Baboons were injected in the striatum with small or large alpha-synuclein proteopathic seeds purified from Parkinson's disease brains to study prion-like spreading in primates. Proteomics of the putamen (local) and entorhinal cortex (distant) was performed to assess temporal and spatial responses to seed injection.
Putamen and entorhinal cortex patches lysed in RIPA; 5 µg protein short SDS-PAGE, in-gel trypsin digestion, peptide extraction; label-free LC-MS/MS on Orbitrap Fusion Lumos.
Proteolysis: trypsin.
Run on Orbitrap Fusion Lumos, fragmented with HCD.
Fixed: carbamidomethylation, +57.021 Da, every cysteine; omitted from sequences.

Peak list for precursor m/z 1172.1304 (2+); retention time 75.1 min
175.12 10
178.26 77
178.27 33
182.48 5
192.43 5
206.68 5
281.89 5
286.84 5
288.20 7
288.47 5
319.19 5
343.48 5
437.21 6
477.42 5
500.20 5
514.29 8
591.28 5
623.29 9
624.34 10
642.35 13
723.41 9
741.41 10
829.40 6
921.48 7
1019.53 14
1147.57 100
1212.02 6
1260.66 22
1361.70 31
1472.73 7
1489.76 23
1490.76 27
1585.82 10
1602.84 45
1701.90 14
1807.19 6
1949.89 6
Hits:
1. VAETLQVLQTLPEENYQVLR | 0.99
Molecular formula: C104H171N27O34
Error: -0.8 ppm
Bond coverage: 10 of 19
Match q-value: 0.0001
Protein match: Rho GTPase activating protein 1 (ARHGAP1, A0A096MXU4)
Observed mass: 2342.246 Da
Peak identities: 1147.57 = y9, 1602.84 = y13, 1361.70 = y11, 1490.76 = y12 iso1, 1489.76 = y12, 1260.66 = y10, 1701.90 = y14, 642.35 = b6, 741.41 = b7, 1585.82 = y13-NH3, 624.34 = b6-H2O, 175.12 = y1, 723.41 = b7-H2O, 514.29 = b5, 1472.73 = y12-NH3, 921.48 = y7, 288.20 = y2